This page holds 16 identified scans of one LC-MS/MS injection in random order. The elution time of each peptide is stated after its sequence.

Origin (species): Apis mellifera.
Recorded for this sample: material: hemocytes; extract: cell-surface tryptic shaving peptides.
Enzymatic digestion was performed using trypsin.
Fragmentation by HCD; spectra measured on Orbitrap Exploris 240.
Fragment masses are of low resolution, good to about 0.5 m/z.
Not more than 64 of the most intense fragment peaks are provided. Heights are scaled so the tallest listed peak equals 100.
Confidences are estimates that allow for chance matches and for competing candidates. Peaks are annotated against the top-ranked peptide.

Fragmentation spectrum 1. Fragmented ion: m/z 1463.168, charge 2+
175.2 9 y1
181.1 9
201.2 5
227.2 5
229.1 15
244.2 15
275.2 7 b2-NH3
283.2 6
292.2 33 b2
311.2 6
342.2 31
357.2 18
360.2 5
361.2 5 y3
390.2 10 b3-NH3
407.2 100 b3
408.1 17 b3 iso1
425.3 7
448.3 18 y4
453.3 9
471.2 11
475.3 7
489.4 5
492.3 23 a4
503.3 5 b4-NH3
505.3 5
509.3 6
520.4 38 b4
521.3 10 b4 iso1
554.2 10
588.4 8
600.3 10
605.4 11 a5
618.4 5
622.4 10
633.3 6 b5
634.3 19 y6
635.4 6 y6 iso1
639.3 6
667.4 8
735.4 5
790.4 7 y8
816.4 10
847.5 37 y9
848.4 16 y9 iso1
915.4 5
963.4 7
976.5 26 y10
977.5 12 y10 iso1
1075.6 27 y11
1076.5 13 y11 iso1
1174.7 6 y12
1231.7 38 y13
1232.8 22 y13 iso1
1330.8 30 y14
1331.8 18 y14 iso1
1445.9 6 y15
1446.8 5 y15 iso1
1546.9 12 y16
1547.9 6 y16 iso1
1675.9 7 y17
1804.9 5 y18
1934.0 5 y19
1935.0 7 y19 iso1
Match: YQDLIFPDEEETDVGVVEGGVGESGER 0.99
Elution time: 44.7 minutes

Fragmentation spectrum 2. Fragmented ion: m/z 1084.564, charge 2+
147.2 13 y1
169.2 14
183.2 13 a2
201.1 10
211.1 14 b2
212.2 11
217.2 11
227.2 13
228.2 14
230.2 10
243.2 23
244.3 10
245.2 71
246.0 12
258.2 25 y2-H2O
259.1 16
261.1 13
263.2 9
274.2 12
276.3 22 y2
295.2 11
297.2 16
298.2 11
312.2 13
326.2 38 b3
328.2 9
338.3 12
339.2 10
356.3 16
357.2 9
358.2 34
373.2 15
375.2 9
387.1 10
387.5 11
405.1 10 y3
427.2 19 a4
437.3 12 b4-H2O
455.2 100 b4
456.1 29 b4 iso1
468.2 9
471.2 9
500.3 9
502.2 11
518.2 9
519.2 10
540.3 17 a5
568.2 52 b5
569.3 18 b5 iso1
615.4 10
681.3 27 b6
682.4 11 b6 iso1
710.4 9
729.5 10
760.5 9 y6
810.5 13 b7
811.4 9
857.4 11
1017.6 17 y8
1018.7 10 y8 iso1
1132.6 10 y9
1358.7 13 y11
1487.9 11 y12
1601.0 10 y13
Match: [-17.0265]-QVDELLELIDKEEILEEK 0.99
Elution time: 50.7 minutes

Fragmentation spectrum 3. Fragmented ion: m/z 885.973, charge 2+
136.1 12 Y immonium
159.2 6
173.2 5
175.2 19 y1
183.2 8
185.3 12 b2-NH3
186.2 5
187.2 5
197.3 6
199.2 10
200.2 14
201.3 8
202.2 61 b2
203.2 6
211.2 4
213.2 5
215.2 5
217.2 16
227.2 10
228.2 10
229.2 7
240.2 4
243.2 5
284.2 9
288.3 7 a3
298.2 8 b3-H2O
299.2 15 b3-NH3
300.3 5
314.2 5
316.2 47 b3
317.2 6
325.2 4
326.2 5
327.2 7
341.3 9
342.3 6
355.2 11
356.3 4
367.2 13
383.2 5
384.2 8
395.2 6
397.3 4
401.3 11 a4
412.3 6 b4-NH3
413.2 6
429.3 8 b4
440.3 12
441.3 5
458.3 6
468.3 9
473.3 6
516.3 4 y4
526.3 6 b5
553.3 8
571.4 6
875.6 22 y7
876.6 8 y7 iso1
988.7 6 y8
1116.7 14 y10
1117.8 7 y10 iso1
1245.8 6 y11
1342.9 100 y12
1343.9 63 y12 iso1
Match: SNNIPEGALPVYLLDR 0.99
Elution time: 48.0 minutes

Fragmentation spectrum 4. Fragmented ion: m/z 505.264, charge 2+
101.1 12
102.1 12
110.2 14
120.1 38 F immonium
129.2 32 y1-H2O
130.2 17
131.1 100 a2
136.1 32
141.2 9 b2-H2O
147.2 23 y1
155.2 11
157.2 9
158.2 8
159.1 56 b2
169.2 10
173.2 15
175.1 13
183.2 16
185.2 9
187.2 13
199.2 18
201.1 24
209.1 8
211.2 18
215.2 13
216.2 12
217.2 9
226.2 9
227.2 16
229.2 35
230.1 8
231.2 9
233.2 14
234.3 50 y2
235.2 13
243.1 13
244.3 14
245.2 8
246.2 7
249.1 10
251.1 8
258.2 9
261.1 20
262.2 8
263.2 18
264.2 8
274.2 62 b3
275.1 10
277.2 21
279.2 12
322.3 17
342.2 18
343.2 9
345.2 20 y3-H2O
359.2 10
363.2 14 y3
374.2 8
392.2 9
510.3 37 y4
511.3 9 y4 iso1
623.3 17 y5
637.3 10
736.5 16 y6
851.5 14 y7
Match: SADLIFESK 0.99
Elution time: 21.8 minutes

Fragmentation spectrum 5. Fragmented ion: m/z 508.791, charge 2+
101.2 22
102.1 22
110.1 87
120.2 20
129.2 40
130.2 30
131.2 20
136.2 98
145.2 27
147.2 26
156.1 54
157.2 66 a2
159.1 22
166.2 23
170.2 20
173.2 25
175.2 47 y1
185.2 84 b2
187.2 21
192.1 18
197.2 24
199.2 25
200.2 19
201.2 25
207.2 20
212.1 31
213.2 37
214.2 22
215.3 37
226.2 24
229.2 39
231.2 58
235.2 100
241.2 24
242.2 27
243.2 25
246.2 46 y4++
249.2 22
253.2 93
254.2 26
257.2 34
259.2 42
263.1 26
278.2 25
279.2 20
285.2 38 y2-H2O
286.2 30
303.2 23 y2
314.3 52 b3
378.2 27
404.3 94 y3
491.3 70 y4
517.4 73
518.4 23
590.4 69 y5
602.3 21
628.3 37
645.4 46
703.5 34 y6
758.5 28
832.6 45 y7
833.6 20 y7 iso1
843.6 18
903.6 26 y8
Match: LAELVSTQR 0.99
Elution time: 13.9 minutes

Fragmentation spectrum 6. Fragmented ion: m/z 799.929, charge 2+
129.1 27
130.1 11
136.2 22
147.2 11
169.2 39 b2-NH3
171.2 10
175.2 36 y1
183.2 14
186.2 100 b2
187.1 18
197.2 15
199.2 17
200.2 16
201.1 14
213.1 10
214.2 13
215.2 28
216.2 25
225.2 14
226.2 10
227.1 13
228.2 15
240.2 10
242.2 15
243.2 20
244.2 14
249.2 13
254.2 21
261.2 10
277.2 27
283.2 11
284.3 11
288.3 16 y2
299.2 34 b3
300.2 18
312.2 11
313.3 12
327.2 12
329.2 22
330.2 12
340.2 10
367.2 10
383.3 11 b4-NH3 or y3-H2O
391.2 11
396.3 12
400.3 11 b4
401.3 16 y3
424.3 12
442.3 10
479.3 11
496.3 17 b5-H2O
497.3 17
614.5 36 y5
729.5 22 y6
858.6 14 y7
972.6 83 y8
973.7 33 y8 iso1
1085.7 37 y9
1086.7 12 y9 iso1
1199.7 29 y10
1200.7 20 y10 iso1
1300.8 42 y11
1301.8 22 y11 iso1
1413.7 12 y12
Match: GQLTNINEDNVLLR 0.99
Elution time: 33.6 minutes

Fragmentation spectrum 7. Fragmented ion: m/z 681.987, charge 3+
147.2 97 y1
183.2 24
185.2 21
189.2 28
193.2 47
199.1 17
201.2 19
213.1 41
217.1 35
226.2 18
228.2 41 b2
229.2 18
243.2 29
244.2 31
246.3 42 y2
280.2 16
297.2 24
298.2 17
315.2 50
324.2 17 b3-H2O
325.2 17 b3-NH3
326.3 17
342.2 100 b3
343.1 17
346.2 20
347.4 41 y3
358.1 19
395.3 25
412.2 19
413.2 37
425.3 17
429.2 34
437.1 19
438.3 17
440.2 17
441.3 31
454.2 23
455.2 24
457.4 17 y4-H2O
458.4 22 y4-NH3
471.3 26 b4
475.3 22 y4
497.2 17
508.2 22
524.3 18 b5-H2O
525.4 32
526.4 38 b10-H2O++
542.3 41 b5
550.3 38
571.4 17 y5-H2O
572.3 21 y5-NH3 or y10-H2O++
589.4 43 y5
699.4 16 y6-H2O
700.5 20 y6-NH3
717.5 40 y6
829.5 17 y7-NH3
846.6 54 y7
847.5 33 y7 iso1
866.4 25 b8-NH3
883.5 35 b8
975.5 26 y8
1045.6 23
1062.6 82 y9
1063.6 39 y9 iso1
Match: LNNEAPDEVSEEQNQTVK 0.99
Elution time: 13.4 minutes

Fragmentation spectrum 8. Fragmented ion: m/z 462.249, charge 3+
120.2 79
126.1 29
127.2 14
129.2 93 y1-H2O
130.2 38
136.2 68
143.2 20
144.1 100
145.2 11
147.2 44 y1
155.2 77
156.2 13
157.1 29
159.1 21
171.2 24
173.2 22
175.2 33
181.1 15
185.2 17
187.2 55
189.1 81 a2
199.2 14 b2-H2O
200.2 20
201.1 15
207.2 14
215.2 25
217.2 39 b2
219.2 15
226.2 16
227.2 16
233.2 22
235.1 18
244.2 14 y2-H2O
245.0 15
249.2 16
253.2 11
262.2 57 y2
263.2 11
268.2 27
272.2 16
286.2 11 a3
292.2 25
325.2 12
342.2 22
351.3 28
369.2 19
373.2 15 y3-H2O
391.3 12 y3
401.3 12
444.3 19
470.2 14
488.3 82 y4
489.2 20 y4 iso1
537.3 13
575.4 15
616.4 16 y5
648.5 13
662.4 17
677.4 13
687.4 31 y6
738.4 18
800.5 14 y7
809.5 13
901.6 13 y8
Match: DTPGLTIAKPEDK 0.99
Elution time: 16.7 minutes

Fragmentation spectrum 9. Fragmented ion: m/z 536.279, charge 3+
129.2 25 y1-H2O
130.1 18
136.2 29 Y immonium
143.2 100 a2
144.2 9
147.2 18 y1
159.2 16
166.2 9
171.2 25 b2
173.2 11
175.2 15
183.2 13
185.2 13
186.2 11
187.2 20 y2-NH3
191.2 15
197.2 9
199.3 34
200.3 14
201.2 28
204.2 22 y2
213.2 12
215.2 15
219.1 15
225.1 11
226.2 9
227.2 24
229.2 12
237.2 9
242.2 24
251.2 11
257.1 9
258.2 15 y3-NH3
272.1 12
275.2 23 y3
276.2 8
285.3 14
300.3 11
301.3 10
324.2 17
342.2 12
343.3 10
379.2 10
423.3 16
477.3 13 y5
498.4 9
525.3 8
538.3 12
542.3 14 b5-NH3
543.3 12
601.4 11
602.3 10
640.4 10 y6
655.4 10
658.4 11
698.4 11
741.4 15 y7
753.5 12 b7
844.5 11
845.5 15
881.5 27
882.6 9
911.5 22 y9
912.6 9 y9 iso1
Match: GLLQFHGITYSDAGK 0.99
Elution time: 34.4 minutes

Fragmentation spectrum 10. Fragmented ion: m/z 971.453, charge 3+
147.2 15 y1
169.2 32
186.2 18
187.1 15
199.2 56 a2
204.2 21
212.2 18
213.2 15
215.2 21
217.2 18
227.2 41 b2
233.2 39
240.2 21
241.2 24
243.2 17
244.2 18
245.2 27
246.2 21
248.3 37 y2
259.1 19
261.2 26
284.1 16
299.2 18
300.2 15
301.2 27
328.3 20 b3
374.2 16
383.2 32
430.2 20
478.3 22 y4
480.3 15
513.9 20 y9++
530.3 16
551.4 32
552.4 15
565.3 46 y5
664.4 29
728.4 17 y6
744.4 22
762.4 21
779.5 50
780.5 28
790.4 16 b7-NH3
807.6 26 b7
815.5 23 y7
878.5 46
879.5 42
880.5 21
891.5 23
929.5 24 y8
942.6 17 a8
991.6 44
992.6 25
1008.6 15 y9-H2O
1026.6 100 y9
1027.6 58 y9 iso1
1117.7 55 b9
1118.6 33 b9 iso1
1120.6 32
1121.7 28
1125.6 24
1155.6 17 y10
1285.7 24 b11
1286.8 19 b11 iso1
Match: ILTLDNHYFPAVDEEEPNSYSTETK 0.99
Elution time: 40.9 minutes

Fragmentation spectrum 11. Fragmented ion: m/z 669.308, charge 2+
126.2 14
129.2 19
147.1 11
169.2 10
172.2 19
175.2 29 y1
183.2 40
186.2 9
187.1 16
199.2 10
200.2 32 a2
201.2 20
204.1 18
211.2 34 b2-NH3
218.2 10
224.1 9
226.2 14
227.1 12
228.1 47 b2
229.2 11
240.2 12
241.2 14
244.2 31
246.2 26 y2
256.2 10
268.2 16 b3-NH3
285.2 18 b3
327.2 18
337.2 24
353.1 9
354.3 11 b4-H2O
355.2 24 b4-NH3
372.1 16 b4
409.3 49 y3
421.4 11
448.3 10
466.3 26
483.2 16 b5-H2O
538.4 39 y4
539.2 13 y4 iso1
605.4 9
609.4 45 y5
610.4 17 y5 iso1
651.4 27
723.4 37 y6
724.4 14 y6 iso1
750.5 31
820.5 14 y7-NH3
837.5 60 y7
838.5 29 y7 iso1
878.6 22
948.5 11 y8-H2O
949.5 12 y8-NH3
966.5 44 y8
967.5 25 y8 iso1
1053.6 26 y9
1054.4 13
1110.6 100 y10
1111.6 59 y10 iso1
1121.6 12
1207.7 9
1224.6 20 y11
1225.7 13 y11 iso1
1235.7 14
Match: LNGSENNAEYAR 0.99
Elution time: 8.3 minutes

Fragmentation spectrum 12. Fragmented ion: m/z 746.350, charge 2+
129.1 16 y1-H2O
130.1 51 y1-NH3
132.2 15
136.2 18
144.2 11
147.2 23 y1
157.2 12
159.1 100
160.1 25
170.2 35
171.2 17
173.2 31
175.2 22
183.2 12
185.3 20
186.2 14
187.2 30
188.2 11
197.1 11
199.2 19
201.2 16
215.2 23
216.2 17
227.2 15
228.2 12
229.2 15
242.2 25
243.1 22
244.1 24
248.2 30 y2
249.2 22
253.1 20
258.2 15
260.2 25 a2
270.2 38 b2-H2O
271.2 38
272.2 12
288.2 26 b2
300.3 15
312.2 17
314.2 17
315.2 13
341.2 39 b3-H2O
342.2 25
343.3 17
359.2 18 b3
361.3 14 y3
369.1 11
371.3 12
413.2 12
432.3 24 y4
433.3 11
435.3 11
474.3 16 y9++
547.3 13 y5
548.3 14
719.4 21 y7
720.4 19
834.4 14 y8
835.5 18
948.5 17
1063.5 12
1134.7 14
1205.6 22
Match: WTAADLDGDDALTK 0.99
Elution time: 29.5 minutes

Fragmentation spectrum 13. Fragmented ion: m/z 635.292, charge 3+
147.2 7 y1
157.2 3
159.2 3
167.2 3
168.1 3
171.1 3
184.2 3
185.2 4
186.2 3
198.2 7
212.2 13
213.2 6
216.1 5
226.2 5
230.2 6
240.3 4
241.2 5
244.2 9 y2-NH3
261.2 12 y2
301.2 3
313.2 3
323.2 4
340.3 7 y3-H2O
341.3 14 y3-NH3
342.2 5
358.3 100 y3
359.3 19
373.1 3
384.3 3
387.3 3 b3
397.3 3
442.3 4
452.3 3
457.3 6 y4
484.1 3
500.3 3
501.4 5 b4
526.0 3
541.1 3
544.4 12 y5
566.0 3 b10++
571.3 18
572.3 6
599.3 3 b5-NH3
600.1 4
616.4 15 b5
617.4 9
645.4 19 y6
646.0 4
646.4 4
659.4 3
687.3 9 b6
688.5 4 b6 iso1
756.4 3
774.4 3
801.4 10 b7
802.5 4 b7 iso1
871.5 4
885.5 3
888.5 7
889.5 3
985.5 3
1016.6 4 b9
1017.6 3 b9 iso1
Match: KEENDANTNNETSVPNK 0.99
Elution time: 7.1 minutes

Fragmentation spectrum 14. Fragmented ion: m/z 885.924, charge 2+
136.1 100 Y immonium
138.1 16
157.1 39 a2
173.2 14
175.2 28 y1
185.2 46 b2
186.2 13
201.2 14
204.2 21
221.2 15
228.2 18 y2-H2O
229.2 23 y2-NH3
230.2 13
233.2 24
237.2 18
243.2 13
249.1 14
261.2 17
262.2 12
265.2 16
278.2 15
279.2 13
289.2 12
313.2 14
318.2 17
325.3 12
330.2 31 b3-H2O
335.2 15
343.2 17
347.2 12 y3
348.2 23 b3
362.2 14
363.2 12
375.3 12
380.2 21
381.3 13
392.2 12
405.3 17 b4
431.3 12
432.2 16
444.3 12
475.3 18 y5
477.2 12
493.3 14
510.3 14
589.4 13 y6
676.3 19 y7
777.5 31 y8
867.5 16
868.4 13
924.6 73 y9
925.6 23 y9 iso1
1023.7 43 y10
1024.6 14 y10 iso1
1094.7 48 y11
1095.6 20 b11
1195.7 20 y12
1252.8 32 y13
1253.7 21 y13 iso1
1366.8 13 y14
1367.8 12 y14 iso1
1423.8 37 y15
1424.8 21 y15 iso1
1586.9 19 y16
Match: SPYGNGTAVFTSNGATAR 0.99
Elution time: 21.0 minutes

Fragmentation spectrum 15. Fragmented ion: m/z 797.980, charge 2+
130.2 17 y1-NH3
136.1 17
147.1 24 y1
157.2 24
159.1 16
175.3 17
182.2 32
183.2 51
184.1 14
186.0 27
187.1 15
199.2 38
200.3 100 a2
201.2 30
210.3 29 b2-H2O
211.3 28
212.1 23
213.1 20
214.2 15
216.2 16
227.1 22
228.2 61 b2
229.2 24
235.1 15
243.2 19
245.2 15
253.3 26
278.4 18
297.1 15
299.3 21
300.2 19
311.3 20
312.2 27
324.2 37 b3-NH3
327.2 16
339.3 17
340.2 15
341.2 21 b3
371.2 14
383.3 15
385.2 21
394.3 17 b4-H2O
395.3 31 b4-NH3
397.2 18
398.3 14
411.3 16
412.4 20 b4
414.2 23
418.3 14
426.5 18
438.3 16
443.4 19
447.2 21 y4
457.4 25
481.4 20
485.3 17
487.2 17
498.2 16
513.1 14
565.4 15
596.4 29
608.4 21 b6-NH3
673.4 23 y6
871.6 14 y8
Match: QVLANVVVVLLNDAK 0.99
Elution time: 50.4 minutes

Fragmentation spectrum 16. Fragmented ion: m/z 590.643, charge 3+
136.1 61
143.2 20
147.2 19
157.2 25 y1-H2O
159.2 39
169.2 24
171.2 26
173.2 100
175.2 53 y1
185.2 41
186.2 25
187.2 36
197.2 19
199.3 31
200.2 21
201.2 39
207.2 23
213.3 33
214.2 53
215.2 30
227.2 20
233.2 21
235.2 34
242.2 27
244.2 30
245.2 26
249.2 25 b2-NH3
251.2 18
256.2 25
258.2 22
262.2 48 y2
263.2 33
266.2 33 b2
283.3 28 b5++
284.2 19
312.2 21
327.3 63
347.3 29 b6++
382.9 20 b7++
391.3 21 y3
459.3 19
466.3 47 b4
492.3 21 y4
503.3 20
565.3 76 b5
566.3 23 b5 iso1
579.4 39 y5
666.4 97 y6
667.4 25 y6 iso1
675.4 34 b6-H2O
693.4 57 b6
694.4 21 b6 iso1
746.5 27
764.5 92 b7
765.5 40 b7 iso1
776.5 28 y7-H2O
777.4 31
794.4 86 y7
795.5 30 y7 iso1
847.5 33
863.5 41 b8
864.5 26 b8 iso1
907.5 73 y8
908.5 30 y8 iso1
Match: HQSLVQAVLQSSTESR 0.99
Elution time: 33.6 minutes